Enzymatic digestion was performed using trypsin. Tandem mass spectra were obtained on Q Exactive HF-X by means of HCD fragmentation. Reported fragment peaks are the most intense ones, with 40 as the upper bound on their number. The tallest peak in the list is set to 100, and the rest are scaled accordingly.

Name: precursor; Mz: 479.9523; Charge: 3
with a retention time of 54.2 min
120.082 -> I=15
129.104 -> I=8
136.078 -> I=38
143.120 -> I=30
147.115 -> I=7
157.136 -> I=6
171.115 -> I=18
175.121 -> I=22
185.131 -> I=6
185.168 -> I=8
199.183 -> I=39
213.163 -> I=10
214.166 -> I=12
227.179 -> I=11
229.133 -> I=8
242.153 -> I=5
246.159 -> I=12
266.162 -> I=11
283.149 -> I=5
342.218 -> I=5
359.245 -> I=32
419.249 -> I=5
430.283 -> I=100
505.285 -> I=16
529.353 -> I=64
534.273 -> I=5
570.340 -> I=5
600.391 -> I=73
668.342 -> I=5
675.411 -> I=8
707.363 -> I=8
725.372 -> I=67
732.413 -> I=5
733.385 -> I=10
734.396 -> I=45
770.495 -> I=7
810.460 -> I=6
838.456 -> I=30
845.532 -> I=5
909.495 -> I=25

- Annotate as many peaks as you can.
  175.121	y1
246.159	y2
359.245	y3
430.283	y4
529.353	y5
600.391	y6
770.495	y8
505.285	b5
725.372	b7
838.456	b8
909.495	b9
229.133	y2-NH3
342.218	y3-NH3
707.363	b7-H2O
810.460	a8
143.120	int GI-CO
157.136	int IA-CO
171.115	int GI
185.131	int IA
242.153	int GIA
120.082	imm(F)
136.078	imm(Y)

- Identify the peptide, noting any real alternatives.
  {"KGATFYGIAVALAR": "99%"}

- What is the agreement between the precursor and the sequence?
  Theoretical m/z = 479.9453, thus error = +14.6 ppm.